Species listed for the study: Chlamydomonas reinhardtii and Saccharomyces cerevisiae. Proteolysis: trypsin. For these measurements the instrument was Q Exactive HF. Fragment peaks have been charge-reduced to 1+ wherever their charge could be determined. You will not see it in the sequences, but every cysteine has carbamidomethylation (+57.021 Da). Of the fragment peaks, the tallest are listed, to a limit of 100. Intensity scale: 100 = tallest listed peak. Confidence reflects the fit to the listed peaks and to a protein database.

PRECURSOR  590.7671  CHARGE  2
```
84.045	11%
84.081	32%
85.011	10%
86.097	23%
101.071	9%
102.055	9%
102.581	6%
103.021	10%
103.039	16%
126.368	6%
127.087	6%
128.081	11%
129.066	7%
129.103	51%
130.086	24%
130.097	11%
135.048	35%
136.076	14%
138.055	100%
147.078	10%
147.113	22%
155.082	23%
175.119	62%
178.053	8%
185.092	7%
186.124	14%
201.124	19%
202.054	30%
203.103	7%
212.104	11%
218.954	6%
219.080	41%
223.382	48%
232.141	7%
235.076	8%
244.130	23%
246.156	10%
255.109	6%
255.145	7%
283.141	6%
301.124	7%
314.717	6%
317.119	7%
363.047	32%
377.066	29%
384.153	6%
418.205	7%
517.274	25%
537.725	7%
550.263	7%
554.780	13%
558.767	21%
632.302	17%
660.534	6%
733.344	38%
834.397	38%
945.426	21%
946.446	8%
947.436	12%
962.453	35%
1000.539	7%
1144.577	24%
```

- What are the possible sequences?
  AM[Oxidation]QTTDLNDR, secure

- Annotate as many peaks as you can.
  84.05  immonium Q-NH3
86.10  immonium L/I
101.07  immonium Q
155.08  b2-CH4SO
175.12  y1
219.08  b2
283.14  b3-CH4SO
517.27  y4
558.77  prec-CH4SO^2+
632.30  y5
733.34  y6
834.40  y7
945.43  y8-NH3
962.45  y8

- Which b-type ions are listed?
  b2.